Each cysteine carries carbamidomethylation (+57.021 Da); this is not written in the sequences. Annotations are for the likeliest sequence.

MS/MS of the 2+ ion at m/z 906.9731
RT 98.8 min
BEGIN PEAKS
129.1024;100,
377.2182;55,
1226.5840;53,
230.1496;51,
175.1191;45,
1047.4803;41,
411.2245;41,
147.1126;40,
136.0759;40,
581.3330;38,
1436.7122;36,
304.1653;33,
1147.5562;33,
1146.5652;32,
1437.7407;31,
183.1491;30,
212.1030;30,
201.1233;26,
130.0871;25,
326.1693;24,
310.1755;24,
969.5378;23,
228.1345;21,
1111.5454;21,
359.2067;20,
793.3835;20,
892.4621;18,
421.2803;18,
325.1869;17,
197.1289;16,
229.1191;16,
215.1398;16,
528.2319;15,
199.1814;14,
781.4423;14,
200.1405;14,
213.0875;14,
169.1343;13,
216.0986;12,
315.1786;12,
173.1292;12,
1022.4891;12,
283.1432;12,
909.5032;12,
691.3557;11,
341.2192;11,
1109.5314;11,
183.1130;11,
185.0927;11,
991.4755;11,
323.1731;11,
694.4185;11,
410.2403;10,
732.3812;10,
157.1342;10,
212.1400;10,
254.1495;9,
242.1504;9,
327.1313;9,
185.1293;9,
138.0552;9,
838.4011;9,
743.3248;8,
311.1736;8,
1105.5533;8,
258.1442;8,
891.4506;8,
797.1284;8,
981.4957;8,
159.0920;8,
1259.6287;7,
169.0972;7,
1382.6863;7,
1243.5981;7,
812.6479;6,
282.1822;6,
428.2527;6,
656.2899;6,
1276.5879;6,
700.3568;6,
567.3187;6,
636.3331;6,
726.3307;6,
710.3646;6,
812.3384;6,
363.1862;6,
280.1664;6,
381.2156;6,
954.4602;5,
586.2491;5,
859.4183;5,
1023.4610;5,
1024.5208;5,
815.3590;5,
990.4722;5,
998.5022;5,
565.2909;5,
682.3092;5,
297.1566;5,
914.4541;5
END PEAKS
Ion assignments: 147.1126 y1, 310.1755 y2, 411.2245 y3, 581.3330 y5, 694.4185 y6, 781.4423 y7, 909.5032 y8, 1024.5208 y9, 1111.5454 y10, 1226.5840 y11, 1436.7122 y13, 230.1496 b2, 377.2182 b3, 129.1024 y1-H2O, 130.0871 y1-NH3, 892.4621 y8-NH3, 710.3646 y13-NH3^2, 212.1400 b2-H2O, 359.2067 b3-H2O, 258.1442 int. SIG, 326.1693 int. PID, 528.2319 int. PIDSD, 656.2899 int. PIDSDQ, 136.0759 Y immonium
Peptide: TKFPIDSDQSIGITYK
Estimated confidence: secure, 99%
Precursor mass error: +0.6 ppm
Explained intensity: 42%
Cleavages seen: 12 of 15
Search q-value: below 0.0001
From protein: Calcium binding atopy-related autoantigen (G4VPR2)
Residues: 388-403
Protein's organism: Schistosoma mansoni
Residues whose order the peaks leave open: T1-K2, P4-I5, G12-I13

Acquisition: Derived from Schistosoma mansoni. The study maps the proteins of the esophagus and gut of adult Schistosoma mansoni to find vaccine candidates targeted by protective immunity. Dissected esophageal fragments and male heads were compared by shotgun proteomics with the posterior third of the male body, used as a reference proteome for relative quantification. Conditions of this sample: material: male head; time: adult, 45 days after mouse infection; sex: male. Digested with trypsin.